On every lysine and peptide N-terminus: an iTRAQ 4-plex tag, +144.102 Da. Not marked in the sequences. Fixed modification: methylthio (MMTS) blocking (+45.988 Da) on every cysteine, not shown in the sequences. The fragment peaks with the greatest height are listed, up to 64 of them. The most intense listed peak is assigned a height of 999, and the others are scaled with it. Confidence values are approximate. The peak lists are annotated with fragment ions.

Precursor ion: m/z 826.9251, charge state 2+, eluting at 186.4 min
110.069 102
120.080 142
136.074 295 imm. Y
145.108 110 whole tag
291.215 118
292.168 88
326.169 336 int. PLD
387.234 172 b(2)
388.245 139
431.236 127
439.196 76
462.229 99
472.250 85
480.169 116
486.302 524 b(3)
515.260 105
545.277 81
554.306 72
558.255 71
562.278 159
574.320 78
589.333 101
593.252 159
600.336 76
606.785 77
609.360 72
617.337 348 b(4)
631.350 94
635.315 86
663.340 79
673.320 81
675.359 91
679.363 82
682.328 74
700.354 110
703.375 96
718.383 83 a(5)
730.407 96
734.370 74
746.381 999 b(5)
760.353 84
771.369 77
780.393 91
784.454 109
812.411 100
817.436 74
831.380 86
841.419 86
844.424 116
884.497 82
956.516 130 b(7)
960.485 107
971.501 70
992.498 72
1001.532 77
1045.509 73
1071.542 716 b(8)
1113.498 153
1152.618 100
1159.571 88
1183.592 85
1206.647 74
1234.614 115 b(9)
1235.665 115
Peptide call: LEVMEPLDYLLSS
ID confidence: confident
Lower-ranked matches: none
Mods: only the fixed ones
Chemical formula: C72[13C]3H121N14[15N]O24S
Calculated mass: 1651.8501 Da
Share of listed intensity explained: 43%
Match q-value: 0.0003
From protein: Pyrimidine/purine nucleoside phosphorylase (DN052_06200, A0A2W1K6F9)
Observed mass: 1651.836 Da
Residues whose order the peaks leave open: L1-E2, P6-L7, L10-S13

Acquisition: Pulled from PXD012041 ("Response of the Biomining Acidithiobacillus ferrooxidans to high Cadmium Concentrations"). The sample comes from Acidithiobacillus ferrooxidans ATCC 53993. The study asks how the biomining acidophile Acidithiobacillus ferrooxidans ATCC 53993 copes with high cadmium concentrations. Cells grown without cadmium, cells adapted to 100 mM CdSO4 and cells given a 60 min shock in 75 mM CdSO4 were compared by iTRAQ 4-plex quantitative proteomics. The three labelled samples were pooled into one mix, which was injected three times as technical replicates. Protein cleavage by trypsin. Which instrument? TripleTOF 5600.